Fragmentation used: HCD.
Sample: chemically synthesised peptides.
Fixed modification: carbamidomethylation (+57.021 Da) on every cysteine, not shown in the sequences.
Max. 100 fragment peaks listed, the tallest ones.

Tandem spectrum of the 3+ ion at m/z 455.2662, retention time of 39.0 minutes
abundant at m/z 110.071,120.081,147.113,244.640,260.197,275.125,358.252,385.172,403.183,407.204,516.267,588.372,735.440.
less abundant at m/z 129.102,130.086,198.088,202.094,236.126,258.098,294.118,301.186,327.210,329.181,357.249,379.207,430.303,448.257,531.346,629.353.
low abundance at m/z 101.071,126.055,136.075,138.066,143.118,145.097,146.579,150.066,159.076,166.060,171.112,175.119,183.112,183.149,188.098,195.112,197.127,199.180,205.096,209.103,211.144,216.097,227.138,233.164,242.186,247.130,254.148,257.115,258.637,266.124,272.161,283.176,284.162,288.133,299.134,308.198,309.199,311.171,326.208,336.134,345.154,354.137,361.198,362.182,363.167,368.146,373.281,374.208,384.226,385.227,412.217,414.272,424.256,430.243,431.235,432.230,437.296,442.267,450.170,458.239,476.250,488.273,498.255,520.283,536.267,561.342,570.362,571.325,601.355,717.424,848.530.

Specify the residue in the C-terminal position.
Lysine, K.

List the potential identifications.
HHQLLFGTGLLK (99%)

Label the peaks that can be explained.
147.113: y1
260.197: y2
373.281: y3
430.303: y4
531.346: y5
588.372: y6
735.440: y7
848.530: y8
275.125: b2
138.066: b2++
403.183: b3
202.094: b3++
516.267: b4
258.637: b4++
629.353: b5
129.102: y1-H2O
130.086: y1-NH3
242.186: y2-H2O
570.362: y6-H2O
717.424: y7-H2O
257.115: b2-H2O
385.172: b3-H2O
498.255: b4-H2O
247.130: a2
488.273: a4
601.355: a5
143.118: internal GL-CO
159.076: internal GT
171.112: internal GL
198.088: internal GTG-H2O
205.096: internal FG
216.097: internal GTG
254.148: internal TGL-H2O
266.124: internal HQ
272.161: internal TGL
329.181: internal GTGL
363.167: internal FGTG
379.207: internal HQL
101.071: imm Q
110.071: imm H
120.081: imm F

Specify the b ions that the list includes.
b2, b3, b4 and b5.